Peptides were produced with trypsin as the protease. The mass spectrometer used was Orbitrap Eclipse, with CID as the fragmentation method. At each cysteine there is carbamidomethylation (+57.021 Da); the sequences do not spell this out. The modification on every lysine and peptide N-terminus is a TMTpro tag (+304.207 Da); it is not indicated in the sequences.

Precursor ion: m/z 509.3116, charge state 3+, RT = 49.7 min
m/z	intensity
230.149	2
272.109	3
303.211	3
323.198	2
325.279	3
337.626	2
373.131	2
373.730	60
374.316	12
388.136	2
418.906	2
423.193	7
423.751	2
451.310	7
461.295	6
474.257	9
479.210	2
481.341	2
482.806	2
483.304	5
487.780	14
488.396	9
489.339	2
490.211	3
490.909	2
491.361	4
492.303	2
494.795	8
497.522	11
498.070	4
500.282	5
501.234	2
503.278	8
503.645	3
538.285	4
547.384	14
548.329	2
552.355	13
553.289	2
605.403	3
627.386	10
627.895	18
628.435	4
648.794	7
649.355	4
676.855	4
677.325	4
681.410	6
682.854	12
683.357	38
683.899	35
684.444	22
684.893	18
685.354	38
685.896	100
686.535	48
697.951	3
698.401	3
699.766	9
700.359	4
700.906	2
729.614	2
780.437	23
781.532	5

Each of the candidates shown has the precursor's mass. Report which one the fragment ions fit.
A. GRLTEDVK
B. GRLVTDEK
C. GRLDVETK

Select C (GRLDVETK). The number of matched b and y ions is 1 for A, 1 for B and 5 for C.

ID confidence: confident
Labelled peaks: 373.730: b4^2, 451.310: y1, 487.780: b6^2, 503.645: p-NH3^3, 538.285: b7^2, 552.355: y2, 681.410: y3